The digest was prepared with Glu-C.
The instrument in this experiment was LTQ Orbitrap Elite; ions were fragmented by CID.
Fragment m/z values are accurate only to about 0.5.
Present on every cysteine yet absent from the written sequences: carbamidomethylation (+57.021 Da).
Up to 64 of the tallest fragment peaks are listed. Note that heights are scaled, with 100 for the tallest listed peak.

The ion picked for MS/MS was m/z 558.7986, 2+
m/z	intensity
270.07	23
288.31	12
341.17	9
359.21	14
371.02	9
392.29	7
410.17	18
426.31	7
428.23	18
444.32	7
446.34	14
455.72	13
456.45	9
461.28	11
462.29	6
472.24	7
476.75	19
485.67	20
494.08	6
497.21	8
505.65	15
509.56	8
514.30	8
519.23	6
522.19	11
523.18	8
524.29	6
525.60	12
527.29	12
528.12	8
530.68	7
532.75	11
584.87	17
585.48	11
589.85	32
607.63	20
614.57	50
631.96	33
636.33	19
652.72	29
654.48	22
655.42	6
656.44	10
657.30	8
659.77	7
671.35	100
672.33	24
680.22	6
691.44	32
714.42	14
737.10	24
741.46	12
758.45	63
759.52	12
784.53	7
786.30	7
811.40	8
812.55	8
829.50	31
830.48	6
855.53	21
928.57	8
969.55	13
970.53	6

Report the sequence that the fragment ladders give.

With m/z 558.7986 and charge 2+, the precursor has a neutral mass of 1115.583 Da.

y ladder, read from the C-terminal end, beginning with water plus a proton (19.018):
y 461.28: +442.26 = an unread stretch
y 671.35: +210.07 = a gap (could be L/I + P, in either order)
y 758.45: +87.10 = S
y 829.50: +71.05 = A
y 928.57: +99.07 = V
The last y ion falls 188.02 short of MH+, which corresponds to a gap (could be G + M, or S + T, in either order)

b-ion series, N-terminus onward, starting at 1.007 (a proton):
b 359.21: +358.20 = an unread stretch
b 446.34: +87.13 = S
b 656.44: +210.10 = a gap (could be L/I + P, in either order)
b 784.53: +128.09 = K/Q
b 855.53: +71.00 = A
b 969.55: +114.02 = N
Beyond the last b ion, up to the whole peptide (MH+, less water): 129.03 = E

From these steps alone: <188.02>VAS<210.10>(K/Q)ANE.

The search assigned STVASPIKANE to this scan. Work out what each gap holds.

188.02 = ST (calculated 188.080)
210.10 = PI (calculated 210.137)
The whole peptide comes to 1115.582 Da, against 1115.583 measured.

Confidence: 99%
Peaks accounted for: b4-H2O+ = 341.17, b4+ = 359.21, b5-H2O+ = 428.23, y4-NH3+ = 444.32, b5+ = 446.34, y4+ = 461.28, b7+ = 656.44, y6+ = 671.35, y6+ 13C = 672.33, y7-NH3+ = 741.46, y7+ = 758.45, y7+ 13C = 759.52, b8+ = 784.53, y8-H2O+ = 811.40, y8-NH3+ = 812.55, y8+ = 829.50, y8+ 13C = 830.48, b9+ = 855.53, y9+ = 928.57, b10+ = 969.55, b10+ 13C = 970.53